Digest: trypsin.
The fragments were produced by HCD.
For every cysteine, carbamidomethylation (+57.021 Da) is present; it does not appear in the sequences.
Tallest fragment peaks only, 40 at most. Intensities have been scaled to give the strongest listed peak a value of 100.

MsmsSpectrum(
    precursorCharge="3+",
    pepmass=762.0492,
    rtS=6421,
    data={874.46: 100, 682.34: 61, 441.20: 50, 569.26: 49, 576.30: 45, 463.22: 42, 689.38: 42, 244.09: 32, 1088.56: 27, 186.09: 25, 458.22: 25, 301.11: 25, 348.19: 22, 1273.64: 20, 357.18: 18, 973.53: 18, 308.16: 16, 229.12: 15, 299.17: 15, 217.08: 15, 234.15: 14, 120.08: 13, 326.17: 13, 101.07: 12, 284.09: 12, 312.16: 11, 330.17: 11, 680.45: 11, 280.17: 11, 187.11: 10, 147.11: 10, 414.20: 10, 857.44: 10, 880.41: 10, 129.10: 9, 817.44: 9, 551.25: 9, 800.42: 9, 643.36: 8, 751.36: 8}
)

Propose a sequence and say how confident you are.
(pyro)-QTLDQLSEIGQDVGQLLDNSK
Estimated probability: 0.99

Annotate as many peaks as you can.
101.07 Imm-Q, 129.10 y1-H2O, 147.11 y1, 186.09 int GQ, 217.08 int SE, 229.12 int LD, 234.15 y2, 244.09 int DQ, 299.17 int IGQ, 301.11 int GQD, 308.16 b3-H2O, 312.16 int TLD-H2O, 326.17 b3, 330.17 int TLD, 348.19 y3, 357.18 int LDQ, 414.20 int IGQD, 441.20 b4, 458.22 int TLDQ, 463.22 y4, 551.25 b5-H2O, 569.26 b5, 576.30 y5, 682.34 b6, 689.38 y6, 751.36 b7-H2O, 800.42 y7-NH3, 817.44 y7, 857.44 y8-NH3, 874.46 y8, 880.41 b8-H2O, 973.53 y9, 1088.56 y10, 1273.64 y12

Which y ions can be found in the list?
y1, y2, y3, y4, y5, y6, y7, y8, y9, y10 and y12.

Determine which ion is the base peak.
The peak at m/z 874.46 belongs to y8, i.e. the last 8 residues (GQLLDNSK), charge 1+.

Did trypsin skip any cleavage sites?
The peptide contains none.

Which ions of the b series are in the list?
b3, b4, b5 and b6.